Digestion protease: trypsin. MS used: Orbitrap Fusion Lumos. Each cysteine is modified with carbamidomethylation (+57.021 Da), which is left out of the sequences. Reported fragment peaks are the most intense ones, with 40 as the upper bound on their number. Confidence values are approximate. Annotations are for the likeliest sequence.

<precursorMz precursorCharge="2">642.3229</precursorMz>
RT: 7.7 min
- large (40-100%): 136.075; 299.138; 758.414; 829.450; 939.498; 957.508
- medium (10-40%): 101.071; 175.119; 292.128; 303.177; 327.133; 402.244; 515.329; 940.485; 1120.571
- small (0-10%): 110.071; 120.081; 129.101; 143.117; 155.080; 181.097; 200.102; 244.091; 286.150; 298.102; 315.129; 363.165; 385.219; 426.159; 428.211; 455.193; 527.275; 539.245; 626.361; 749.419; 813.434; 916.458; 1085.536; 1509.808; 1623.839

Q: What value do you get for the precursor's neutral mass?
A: The value is 1282.631 Da, the product of (m/z − 1.00728) and 2.

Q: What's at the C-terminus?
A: R = arginine.

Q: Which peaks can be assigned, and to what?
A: 175.119 = y1, 303.177 = y2, 402.244 = y3, 515.329 = y4, 758.414 = y6, 829.450 = y7, 957.508 = y8, 1120.571 = y9, 327.133 = b2, 455.193 = b3, 286.150 = y2-NH3, 385.219 = y3-NH3, 626.361 = y5-NH3, 939.498 = y8-H2O, 940.485 = y8-NH3, 299.138 = a2, 200.102 = int QA, 244.091 = int DQ, 292.128 = int YQ, 315.129 = int QAD, 363.165 = int YQA, 428.211 = int ADQL, 101.071 = imm Q, 136.075 = imm Y

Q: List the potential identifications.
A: YYQADQLVQR, 99%

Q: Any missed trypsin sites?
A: No site was missed.

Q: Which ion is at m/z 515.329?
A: The signal at m/z 515.329 is annotated y4: the last 4 residues (LVQR), charge 1+.